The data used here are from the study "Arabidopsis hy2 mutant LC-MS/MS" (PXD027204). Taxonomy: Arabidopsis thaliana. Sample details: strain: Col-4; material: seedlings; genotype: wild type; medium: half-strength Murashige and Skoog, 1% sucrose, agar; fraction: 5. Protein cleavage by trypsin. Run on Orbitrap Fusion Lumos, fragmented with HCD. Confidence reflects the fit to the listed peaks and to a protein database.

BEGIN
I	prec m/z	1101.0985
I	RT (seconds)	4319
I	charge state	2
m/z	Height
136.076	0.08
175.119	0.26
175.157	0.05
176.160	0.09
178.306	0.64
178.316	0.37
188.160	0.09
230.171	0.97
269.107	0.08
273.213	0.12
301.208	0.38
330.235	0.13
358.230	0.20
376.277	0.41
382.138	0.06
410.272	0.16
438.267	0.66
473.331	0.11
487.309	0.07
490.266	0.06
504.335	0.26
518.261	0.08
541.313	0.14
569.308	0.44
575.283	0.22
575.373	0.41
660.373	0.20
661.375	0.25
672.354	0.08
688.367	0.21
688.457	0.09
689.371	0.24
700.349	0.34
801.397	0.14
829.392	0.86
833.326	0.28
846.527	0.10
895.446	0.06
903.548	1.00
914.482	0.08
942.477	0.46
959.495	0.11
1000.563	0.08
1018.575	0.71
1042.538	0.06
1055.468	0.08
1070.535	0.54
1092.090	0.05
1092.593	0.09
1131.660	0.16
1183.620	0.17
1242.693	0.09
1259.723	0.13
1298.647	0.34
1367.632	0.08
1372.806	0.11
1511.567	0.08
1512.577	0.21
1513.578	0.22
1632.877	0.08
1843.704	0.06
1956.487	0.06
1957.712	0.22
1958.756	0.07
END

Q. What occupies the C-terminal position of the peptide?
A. Lysine, written K.

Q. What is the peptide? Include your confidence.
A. [TMT6plex]-AHMMEIQIN[Deamidated]GGTIAQK[TMT6plex] (confidence 0.99)

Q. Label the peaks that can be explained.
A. 230.17 -> tag ion, 269.11 -> internal HM, 273.21 -> a1, 301.21 -> b1, 376.28 -> y1, 410.27 -> a2, 438.27 -> b2, 487.31 -> y2-NH3, 504.34 -> y2, 541.31 -> a3, 569.31 -> b3, 575.37 -> y3, 672.35 -> a4, 688.46 -> y4, 700.35 -> b4, 801.40 -> a5, 829.39 -> b5, 846.53 -> y6, 903.55 -> y7, 914.48 -> a6, 942.48 -> b6, 1000.56 -> y8-H2O, 1018.58 -> y8, 1042.54 -> a7, 1070.54 -> b7, 1092.09 -> p-H2O++, 1092.59 -> p-NH3++, 1131.66 -> y9, 1183.62 -> b8, 1242.69 -> y10-NH3, 1259.72 -> y10, 1298.65 -> b9, 1372.81 -> y11, 1632.88 -> y13

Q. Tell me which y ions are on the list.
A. y1, y2, y3, y4, y6, y7, y8, y9, y10, y11 and y13.